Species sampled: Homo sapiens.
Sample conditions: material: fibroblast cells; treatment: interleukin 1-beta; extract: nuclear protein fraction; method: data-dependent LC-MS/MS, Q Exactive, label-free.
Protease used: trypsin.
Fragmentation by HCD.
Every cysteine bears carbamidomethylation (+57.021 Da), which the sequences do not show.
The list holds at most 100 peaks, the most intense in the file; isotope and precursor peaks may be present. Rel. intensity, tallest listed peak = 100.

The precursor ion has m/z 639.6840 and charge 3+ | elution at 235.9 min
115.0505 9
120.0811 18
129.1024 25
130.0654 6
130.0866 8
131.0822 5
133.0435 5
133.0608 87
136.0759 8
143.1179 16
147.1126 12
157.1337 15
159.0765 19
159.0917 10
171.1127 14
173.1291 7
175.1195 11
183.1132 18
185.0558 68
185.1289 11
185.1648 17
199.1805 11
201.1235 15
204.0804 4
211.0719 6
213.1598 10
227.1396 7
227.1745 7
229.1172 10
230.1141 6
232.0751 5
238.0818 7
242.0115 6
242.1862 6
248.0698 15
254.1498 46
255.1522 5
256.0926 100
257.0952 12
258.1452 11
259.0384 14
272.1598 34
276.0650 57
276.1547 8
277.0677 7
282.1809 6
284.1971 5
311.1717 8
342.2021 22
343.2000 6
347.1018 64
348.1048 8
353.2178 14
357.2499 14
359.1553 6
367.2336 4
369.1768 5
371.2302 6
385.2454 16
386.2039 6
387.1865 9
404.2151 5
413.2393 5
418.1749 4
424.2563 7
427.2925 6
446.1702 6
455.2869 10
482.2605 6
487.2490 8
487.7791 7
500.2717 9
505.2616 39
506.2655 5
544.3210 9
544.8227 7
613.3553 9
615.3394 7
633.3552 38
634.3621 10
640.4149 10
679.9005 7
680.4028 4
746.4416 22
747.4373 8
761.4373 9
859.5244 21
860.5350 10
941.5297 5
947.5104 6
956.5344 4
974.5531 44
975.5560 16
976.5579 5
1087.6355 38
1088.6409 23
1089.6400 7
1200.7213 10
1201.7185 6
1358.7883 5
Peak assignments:
147.1126 → y1
276.1547 → y2
404.2151 → y3
505.2616 → y4
633.3552 → y5
746.4416 → y6
859.5244 → y7
974.5531 → y8
487.7791 → y8²⁺
1087.6355 → y9
544.3210 → y9²⁺
1200.7213 → y10
1358.7883 → y12
679.9005 → y12²⁺
276.0650 → b2
347.1018 → b3
446.1702 → b4
129.1024 → y1-H2O
130.0866 → y1-NH3
258.1452 → y2-H2O
386.2039 → y3-H2O
387.1865 → y3-NH3
487.2490 → y4-H2O
615.3394 → y5-H2O
956.5344 → y8-H2O
248.0698 → a2
418.1749 → a4
254.1498 → internal LSA-H2O
272.1598 → internal LSA
284.1971 → internal AVL
342.2021 → internal IID
359.1553 → internal TQE
371.2302 → internal AVLS
385.2454 → internal LSAI
413.2393 → internal AIID
455.2869 → internal IIDL
133.0435 → immonium C(cam)
255.1522 → internal LSA-H2O 13C
277.0677 → b2 13C
348.1048 → b3 13C
506.2655 → y4 13C
544.8227 → y9²⁺ 13C
634.3621 → y5 13C
680.4028 → y12²⁺ 13C
860.5350 → y7 13C
975.5560 → y8 13C
976.5579 → y8 13C2
1088.6409 → y9 13C
1089.6400 → y9 13C2
1201.7185 → y10 13C
Sequence: DCAVLSAIIDLIKTQEK - confident
PTMs: only the fixed ones | Formula: C83H145N21O28S | Precursor mass error: +0.7 ppm | Organism: Homo sapiens | Precursor neutral mass: 1916.030 Da | Residues the ladder does not order: D1-C2, S6-A7